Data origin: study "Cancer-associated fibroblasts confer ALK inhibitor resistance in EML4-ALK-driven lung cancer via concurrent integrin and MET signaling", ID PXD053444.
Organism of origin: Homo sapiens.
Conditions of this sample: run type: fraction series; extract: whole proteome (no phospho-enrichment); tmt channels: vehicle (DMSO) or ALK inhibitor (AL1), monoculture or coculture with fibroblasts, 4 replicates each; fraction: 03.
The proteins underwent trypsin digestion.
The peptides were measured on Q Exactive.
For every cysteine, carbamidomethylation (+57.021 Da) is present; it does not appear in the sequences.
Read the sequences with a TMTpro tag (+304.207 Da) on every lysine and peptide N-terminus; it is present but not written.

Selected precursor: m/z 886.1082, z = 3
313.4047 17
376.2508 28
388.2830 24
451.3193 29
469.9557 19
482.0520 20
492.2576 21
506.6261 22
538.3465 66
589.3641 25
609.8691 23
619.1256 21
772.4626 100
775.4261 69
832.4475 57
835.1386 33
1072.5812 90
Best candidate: AAAAADGPPAADGEDGQDPHSK [90%]
Mass error: +0.2 ppm
Explained intensity: 56%
Species: Homo sapiens
Order taken from the database: A5-D6, P8-D18, P19-H20
Peaks accounted for: 451.32 is y1; 538.35 is y2; 772.46 is y4; 376.25 is b1; 589.36 is b4; 775.43 is b6; 832.45 is b7